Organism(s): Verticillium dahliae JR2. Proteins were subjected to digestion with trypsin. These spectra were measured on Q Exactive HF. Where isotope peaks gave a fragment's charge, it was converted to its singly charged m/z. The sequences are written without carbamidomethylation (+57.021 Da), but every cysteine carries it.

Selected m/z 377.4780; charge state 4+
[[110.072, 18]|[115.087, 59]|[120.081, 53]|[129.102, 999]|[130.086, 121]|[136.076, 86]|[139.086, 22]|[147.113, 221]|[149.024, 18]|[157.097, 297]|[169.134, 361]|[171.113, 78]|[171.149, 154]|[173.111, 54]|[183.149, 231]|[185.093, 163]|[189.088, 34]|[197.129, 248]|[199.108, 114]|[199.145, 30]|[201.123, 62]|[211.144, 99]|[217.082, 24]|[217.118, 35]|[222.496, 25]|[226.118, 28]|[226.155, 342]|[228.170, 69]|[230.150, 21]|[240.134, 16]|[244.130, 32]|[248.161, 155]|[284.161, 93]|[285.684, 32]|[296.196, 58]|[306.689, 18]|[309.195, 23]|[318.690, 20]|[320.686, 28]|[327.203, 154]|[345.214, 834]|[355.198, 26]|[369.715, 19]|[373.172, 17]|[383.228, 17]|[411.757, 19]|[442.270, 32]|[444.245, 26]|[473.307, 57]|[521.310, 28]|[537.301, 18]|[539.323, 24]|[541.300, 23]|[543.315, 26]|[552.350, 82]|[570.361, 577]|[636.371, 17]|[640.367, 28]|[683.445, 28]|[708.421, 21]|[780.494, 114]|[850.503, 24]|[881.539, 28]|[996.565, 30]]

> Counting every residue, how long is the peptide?
The peptide is 14 residues long.

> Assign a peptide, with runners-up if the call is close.
SPVVKDTPLPKPTK
Certainty: near certain, 99%

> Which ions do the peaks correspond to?
y1-H2O at 129.102, y3 at 345.214, y5 at 570.361, int. PV-CO at 169.134, int. PK at 226.155, a2 at 157.097, int. PV at 197.129, int. PL-CO at 183.149, y1 at 147.113, b2 at 185.093, y2 at 248.161, y3-H2O at 327.203, int. VV-CO at 171.149, y1-NH3 at 130.086, y7 at 780.494, int. TP at 199.108, int. PL at 211.144, b3 at 284.161, y5-H2O at 552.350, int. TP-CO at 171.113, int. VK at 228.170, int. PVV at 296.196, y4 at 473.307, y3++ at 173.111, int. DT-CO at 189.088, y5++ at 285.684, int. KD at 244.130, int. VVKD at 442.270, y9 at 996.565, int. VV at 199.145, y6 at 683.445, int. PVVKDT at 640.367, y8 at 881.539, int. VKDT at 444.245, b7-H2O++ at 355.198, int. DT at 217.082, int. PVVKD at 539.323, y2-H2O at 230.150, y11++++ at 306.689, b4 at 383.228